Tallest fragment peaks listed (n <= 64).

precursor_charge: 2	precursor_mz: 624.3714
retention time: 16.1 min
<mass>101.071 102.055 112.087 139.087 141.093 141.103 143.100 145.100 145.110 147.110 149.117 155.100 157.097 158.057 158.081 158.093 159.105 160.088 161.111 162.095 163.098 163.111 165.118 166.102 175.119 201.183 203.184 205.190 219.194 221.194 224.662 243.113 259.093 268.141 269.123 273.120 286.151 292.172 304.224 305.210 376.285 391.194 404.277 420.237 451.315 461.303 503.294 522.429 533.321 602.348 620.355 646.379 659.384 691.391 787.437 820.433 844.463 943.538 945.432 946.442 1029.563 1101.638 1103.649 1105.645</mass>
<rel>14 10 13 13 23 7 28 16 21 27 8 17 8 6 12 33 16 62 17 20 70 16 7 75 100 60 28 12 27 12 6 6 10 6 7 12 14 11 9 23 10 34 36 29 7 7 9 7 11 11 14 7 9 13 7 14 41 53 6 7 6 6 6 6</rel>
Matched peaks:
m/z 175.12: y1+
m/z 503.29: y4+
m/z 659.38: y6+
m/z 787.44: y7+
m/z 844.46: y8+
m/z 404.28: b1+
m/z 461.30: b2+
m/z 646.38: b4+
m/z 158.09: y1-NH3+
m/z 286.15: y2-NH3+
m/z 376.29: a1+
m/z 101.07: immonium Q
m/z 112.09: immonium R-NH3
Putative IDs:
- [iTRAQ8plex]-VGQGVTVQR (0.99)
Calculated mass: 1246.7300 Da; Matched intensity: 24%; Source protein: Phycobiliprotein ApcE (apcE, B0JW16); Residues: 715-723; Organism: Microcystis aeruginosa; Precursor neutral mass: 1246.728 Da

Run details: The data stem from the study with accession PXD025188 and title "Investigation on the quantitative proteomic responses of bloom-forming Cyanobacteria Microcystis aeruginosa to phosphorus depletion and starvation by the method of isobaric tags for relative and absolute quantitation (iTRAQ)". The sample was obtained from Microcystis aeruginosa. The sample: strain: FACHB-905; material: cells; medium: BG-11 with varied phosphorus; time: 7 days; mixed conditions: phosphorus 5.4 mg/L (2 replicates), 0.054 mg/L (3 replicates), 0 mg/L (3 replicates); fraction: SCX fraction 6. The proteins were cleaved with trypsin. For these measurements the instrument was Q Exactive HF and fragmentation was done by HCD.